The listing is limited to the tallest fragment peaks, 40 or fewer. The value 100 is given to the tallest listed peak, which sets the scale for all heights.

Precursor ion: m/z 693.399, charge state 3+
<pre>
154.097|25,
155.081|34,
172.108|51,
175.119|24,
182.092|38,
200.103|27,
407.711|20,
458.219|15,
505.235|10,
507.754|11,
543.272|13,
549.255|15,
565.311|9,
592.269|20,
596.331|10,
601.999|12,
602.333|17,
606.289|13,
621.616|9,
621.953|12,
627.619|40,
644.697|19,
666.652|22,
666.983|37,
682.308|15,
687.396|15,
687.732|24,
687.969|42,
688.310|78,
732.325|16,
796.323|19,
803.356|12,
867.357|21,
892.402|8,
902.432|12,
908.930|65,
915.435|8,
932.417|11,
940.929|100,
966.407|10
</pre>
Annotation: 687.396 -> precursor-H2O^3+; 687.732 -> precursor-NH3^3+
Ranking:
- GIGTAYEGHVRIPKPAGVKK, probability 0.60
Observed mass: 2077.175 Da

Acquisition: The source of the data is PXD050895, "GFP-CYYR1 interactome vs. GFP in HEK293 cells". The sample originates from Homo sapiens. GFP-Trap pull-down from transfected HEK293 lysates, on-bead trypsin/LysC digestion, C18 StageTip desalting; nanoLC (50 cm C18, 91 min gradient) on Q Exactive HF-X, data-dependent top-20 HCD, label-free quantification. Sample conditions: strain: HEK293; material: cell lysate; extract: GFP-Trap affinity pull-down. Protease used: trypsin. Fragmentation: HCD; instrument: Q Exactive HF-X.